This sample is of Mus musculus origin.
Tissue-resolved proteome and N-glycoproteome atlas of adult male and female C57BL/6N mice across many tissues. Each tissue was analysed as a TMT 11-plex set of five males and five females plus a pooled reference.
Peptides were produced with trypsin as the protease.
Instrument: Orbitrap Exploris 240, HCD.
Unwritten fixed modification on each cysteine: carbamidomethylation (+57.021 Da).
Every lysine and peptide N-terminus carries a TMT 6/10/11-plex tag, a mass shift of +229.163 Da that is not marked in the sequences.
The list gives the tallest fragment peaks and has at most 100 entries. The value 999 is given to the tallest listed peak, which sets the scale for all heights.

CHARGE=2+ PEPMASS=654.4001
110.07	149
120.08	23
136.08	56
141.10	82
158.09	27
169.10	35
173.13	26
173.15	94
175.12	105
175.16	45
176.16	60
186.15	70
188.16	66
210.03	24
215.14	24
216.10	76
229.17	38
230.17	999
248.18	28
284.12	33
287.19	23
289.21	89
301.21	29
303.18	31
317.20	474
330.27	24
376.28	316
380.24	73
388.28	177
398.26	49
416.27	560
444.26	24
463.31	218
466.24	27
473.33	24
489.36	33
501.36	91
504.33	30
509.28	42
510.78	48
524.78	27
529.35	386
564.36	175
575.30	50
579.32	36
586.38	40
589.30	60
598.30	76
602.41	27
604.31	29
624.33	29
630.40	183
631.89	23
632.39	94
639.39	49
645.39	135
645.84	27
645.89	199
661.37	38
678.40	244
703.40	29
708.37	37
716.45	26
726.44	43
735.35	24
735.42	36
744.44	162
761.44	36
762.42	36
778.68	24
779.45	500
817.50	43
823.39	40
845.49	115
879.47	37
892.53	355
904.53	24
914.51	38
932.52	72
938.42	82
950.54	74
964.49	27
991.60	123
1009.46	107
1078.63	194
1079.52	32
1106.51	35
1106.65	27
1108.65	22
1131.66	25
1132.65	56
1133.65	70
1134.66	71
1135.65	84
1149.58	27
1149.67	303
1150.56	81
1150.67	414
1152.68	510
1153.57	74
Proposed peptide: SVITNTSK, 99%
Modifications: only the fixed ones | Elemental formula: C51[13C]8H104N12[15N]2O18 | Share of listed intensity explained: 58% | Bonds covered: 7 of 7 | Protein's organism: Mus musculus | Order not fixed by the main ion series: none
Marked peaks: [(215.14, "int IT"), (216.10, "int TN"), (230.17, "cleaved tag"), (289.21, "a(1)"), (317.20, "b(1)"), (376.28, "y(1)"), (388.28, "a(2)"), (398.26, "b(2)-H2O"), (416.27, "b(2)"), (463.31, "y(2)"), (501.36, "a(3)"), (529.35, "b(3)"), (564.36, "y(3)"), (602.41, "a(4)"), (630.40, "b(4)"), (645.39, "parent-H2O^2+"), (645.89, "parent-NH3^2+"), (661.37, "y(4)-NH3"), (678.40, "y(4)"), (716.45, "a(5)"), (726.44, "b(5)-H2O"), (744.44, "b(5)"), (761.44, "y(5)-H2O"), (762.42, "y(5)-NH3"), (779.45, "y(5)"), (817.50, "a(6)"), (845.49, "b(6)"), (892.53, "y(6)"), (904.53, "a(7)"), (914.51, "b(7)-H2O"), (932.52, "b(7)"), (991.60, "y(7)")]